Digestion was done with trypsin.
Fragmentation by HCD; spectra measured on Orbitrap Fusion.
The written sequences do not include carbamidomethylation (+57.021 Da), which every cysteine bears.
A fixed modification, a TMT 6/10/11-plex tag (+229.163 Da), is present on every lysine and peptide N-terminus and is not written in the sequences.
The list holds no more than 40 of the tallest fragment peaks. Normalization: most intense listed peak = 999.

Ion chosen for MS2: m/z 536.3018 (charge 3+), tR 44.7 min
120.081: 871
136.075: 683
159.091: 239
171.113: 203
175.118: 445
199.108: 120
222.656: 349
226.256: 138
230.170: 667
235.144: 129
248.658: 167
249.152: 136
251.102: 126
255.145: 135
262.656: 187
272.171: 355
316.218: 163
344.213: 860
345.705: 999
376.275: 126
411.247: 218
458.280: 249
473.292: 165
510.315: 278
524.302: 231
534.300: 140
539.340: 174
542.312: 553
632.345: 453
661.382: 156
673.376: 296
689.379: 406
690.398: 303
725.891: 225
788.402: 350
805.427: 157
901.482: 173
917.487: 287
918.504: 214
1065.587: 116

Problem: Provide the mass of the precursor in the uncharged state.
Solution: Multiplying (m/z − 1.00728) by 3 gives a neutral mass of 1605.884 Da.

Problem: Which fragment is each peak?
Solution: [(175.118, "y1"), (272.171, "y2"), (690.398, "y5"), (345.705, "y5^2+"), (805.427, "y6"), (918.504, "y7"), (1065.587, "y8"), (632.345, "y10^2+"), (344.213, "b1"), (542.312, "b3"), (689.379, "b4"), (917.487, "b6"), (255.145, "y2-NH3"), (411.247, "y3-NH3"), (510.315, "y4-NH3"), (673.376, "y5-NH3"), (788.402, "y6-NH3"), (901.482, "y7-NH3"), (524.302, "b3-H2O"), (316.218, "a1"), (661.382, "a4"), (171.113, "int. PT-CO"), (199.108, "int. PT"), (120.081, "imm F"), (136.075, "imm Y"), (230.170, "intact tag")]

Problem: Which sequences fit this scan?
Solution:
1. NPTFLDYVRPR | confident, 99%

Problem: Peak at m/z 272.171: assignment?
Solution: That's y2 at m/z 272.171, in other words the last 2 residues (PR), charge 1+.